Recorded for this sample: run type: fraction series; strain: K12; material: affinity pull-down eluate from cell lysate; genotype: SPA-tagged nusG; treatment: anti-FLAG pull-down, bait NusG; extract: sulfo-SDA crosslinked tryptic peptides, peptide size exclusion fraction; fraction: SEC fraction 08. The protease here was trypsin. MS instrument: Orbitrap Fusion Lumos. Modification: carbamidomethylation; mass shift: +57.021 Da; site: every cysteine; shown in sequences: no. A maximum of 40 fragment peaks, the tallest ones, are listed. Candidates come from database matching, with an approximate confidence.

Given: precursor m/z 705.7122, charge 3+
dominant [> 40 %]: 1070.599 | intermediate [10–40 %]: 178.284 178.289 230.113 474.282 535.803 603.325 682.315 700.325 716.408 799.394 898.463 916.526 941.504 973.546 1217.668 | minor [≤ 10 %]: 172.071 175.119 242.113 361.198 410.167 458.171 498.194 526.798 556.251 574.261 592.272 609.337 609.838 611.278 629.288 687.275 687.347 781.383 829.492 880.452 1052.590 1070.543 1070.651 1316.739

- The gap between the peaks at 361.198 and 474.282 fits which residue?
  Difference 113.084, in line with leucine or isoleucine (L/I) (residue mass 113.084).

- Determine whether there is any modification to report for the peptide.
  Negative.

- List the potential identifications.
  SGQGDALAVVFPGSLLELWR
Match probability: 0.99
Close rivals: none close

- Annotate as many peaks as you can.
  1070.599 y9 | 535.803 y9^2+ | 973.546 y8 | 716.408 y5 | 700.325 b8 | 1217.668 y10 | 603.325 y4 | 799.394 b9 | 916.526 y7 | 898.463 b10 | 682.315 b8-H2O | 474.282 y3 | 175.119 y1 | 829.492 y6 | 781.383 b9-H2O | 242.113 int. PGS | 361.198 y2 | 498.194 b6-H2O | 880.452 b10-H2O | 609.838 y10^2+ isotope | 609.337 y10^2+ | 1316.739 y11 | 611.278 b7-H2O | 526.798 y9-H2O^2+ | 1052.590 y9-H2O | 629.288 b7